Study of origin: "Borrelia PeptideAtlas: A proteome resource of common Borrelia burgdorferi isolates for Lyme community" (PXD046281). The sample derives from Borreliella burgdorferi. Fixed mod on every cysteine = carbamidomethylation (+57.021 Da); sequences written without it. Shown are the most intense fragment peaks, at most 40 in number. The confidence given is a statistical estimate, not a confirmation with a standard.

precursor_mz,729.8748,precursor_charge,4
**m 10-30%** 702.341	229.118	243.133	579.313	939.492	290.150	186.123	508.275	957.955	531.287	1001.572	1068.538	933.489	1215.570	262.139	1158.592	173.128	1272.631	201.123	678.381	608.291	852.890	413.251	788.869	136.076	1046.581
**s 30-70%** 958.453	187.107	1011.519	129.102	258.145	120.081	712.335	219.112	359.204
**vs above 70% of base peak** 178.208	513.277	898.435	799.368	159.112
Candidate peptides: no peptide assigned